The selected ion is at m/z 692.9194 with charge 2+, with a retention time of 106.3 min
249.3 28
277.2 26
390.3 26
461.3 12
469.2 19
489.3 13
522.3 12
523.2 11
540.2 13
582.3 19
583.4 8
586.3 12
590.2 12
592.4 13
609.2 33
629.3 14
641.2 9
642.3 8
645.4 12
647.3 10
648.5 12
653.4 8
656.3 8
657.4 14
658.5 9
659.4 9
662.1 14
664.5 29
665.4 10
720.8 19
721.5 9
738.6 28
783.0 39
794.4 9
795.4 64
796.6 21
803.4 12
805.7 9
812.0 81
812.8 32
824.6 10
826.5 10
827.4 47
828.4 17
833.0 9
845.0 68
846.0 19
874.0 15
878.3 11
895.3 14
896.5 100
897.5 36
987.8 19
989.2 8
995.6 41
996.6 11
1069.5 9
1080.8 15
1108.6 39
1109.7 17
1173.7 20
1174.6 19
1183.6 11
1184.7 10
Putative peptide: YILVTGGVISGIGK(+8) (0.99)
Modified residues: a heavy SILAC label on K14; Elemental formula: C58[13C]6H109N13[15N]2O18; Intensity explained: 41%; Bond coverage: 8 of 13; Residues the ladder does not order: Y1-I2, G7-V8, S10-I12, G13-K14
Assignments: b2 at 277.2, b3 at 390.3, a4 at 461.3, y5 at 469.2, b4 at 489.3, y6 at 582.3, y6 iso1 at 583.4, b5 at 590.2, b6-H2O at 629.3, b6 at 647.3, y8 at 738.6, y9 at 795.4, y9 iso1 at 796.6, b8 at 803.4, y10 at 896.5, y10 iso1 at 897.5, y11 at 995.6, y11 iso1 at 996.6, y12 at 1108.6, y12 iso1 at 1109.7, b12 at 1173.7

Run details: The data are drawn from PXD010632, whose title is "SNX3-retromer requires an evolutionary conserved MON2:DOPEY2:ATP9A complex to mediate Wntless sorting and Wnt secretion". The analysed material came from Homo sapiens. Sample details: strain: RPE-1; material: cell lysate; extract: GFP nanotrap immunoprecipitation; silac channels: GFP (light), GFP-SNX3 (medium), GFP-SNX12 (heavy). enzyme=trypsin. These are CID spectra acquired on LTQ Orbitrap Velos. Fragment m/z values are accurate only to about 0.5.